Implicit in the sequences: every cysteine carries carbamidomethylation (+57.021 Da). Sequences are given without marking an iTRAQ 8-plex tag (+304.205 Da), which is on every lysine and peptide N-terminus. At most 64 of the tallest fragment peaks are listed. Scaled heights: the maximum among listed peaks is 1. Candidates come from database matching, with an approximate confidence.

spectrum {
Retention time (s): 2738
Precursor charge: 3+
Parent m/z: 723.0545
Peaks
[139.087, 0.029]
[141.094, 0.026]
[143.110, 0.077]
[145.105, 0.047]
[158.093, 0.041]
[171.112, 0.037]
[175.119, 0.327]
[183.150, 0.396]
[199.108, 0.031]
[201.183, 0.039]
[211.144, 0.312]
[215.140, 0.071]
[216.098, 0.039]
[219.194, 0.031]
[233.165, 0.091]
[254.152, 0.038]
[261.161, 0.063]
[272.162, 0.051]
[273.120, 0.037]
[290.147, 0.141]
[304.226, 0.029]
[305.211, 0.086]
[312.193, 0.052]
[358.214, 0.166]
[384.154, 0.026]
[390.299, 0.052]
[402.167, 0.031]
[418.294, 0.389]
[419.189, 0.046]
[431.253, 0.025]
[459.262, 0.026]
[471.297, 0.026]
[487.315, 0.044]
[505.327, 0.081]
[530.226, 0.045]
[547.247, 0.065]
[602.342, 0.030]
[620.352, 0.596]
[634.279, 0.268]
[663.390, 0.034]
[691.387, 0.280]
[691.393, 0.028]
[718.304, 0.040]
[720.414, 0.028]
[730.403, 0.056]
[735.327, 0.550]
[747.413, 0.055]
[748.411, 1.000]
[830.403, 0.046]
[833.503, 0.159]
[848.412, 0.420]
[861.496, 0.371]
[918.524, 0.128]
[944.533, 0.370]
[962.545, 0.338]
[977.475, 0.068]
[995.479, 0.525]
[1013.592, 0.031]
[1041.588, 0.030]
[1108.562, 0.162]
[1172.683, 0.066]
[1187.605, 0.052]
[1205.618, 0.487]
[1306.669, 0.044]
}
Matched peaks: y1 at 175.119 | y2 at 290.147 | y3 at 419.189 | y4 at 547.247 | y5 at 634.279 | y6 at 735.327 | y7 at 848.412 | y8 at 995.479 | y9 at 1108.562 | y10 at 1205.618 | y11 at 1306.669 | b1 at 418.294 | b2 at 505.327 | b3 at 620.352 | b4 at 691.393 | b5 at 748.411 | b6 at 861.496 | b7 at 962.545 | b9 at 1172.683 | y1-NH3 at 158.093 | y2-NH3 at 273.120 | y3-NH3 at 402.167 | y4-NH3 at 530.226 | y6-NH3 at 718.304 | y7-H2O at 830.403 | y8-H2O at 977.475 | y10-H2O at 1187.605 | b2-H2O at 487.315 | b3-H2O at 602.342 | b5-H2O at 730.403 | b7-H2O at 944.533 | b8-H2O at 1041.588 | a1 at 390.299 | a5 at 720.414 | a6 at 833.503 | int GI at 171.112 | int PL-CO at 183.150 | int TP at 199.108 | int PL at 211.144 | int IT at 215.140 | int SQ at 216.098 | int LF-CO at 233.165 | int GIT-H2O at 254.152 | int LF at 261.161 | int GIT at 272.162 | int ITP at 312.193 | int PLF at 358.214 | int TPLF at 459.262 | int PLFL at 471.297 | whole tag at 305.211
Best hit: LSDAGITPLFLTSQEDR [99%]
PTMs: only the fixed ones; Chemical formula: C88[13C]7H155N24[15N]O32; Intensity explained: 91%; Cleavages seen: 16 of 16; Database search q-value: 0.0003; Source protein: Collagen type VI alpha 3 chain (COL6A3, A0ABI7X184); Location: 2327-2343

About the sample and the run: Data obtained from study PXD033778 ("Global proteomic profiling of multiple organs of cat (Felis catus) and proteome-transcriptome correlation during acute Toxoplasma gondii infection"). The sample was obtained from Felis catus. Experimental condition: time: 7 days post-infection. Proteolytic enzyme: trypsin. Spectra were acquired on TripleTOF 5600.